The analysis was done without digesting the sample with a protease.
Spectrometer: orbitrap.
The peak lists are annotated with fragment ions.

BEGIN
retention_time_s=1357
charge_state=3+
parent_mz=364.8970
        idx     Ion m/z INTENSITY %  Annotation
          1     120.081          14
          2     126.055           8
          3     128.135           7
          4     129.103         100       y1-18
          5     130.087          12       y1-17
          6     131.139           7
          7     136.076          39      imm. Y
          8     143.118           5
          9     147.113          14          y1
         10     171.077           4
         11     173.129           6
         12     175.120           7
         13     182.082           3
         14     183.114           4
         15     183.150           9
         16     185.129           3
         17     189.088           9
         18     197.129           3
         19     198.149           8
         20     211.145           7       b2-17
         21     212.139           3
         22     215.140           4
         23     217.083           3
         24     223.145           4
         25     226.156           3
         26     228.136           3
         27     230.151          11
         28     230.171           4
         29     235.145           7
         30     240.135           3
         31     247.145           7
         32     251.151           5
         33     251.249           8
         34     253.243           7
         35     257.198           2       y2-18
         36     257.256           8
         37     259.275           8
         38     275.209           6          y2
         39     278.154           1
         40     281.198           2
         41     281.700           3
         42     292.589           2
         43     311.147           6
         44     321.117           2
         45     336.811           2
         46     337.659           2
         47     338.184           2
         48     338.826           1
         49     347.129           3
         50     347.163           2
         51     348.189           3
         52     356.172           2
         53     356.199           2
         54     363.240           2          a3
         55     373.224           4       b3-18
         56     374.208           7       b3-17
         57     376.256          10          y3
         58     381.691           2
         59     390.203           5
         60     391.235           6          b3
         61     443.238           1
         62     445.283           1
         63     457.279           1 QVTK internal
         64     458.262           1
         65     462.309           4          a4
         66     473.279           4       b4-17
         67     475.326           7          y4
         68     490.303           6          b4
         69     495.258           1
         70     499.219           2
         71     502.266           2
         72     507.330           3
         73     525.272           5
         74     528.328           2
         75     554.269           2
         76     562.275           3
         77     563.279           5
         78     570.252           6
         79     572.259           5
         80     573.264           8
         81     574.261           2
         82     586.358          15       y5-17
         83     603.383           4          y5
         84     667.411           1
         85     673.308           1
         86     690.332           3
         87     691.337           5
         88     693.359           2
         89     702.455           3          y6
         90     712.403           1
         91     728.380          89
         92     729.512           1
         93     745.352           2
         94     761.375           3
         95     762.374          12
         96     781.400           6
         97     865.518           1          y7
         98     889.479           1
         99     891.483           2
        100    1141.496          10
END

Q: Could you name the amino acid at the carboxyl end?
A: Lysine, i.e. K.

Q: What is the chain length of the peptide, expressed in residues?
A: 9 amino acid residues.

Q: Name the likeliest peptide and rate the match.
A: KVYVQVTKK
Match confidence: very high

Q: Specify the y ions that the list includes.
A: y1, y2, y3, y4, y5, y6 and y7.

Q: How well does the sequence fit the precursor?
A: Computed m/z 364.8974, giving -1.0 ppm error.

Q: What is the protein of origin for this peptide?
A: Intermembrane lipid transfer protein VPS13D (VPS13D, Q5THJ4), residues 4318 to 4326.

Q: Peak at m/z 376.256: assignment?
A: The ion observed at m/z 376.256 is y3. It represents the last 3 residues (TKK), charge 1+.